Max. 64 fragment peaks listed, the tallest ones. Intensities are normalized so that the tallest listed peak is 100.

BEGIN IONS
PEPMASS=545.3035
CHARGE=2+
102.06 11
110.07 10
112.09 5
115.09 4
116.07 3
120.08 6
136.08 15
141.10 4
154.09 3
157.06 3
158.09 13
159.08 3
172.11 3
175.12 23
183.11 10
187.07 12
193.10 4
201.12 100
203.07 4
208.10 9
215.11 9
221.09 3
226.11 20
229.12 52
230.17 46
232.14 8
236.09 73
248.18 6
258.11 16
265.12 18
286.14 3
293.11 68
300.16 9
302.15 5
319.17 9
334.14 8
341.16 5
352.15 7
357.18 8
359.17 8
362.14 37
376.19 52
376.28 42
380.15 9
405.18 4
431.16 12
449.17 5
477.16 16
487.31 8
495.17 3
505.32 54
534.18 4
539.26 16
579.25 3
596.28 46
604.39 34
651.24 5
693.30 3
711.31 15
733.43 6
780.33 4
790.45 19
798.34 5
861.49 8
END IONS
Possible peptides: {"DLAGEVEK(tmt)": "near certain, 99%"}
Calculated monoisotopic mass: 1088.5916 Da
Share of listed intensity explained: 40%
Protein match: AP-1 complex subunit gamma-1 (AP1G1, O43747)
Location: 137-144
Stretches of unproven order: D1-L2
Ion assignments: 102.06: immonium E; 201.12: a2; 229.12: b2; 230.17: tag ion; 258.11: internal-AGE; 286.14: internal-GEV; 300.16: b3; 357.18: b4; 376.28: y1; 487.31: y2-H2O; 505.32: y2; 604.39: y3; 733.43: y4; 790.45: y5; 861.49: y6

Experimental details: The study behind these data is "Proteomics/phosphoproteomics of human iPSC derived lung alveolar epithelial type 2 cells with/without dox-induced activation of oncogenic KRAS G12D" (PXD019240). Sampled organism(s): Homo sapiens. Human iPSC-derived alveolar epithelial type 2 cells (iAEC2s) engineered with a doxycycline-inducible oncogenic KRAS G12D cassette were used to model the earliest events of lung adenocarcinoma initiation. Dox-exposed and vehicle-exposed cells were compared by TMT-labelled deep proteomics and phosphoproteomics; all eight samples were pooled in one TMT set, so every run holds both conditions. Sample details: strain: iPSC line with NKX2-1 GFP and SFTPC tdTomato reporters; material: iPSC-derived alveolar epithelial type 2 cells; genotype: doxycycline-inducible KRAS G12D in AAVS1; extract: whole proteome; tmt mix: doxycycline vs vehicle. The digestion used trypsin. The instrument was Q Exactive HF-X. Fragment m/z values are singly charged equivalents where a charge could be assigned, and as recorded otherwise.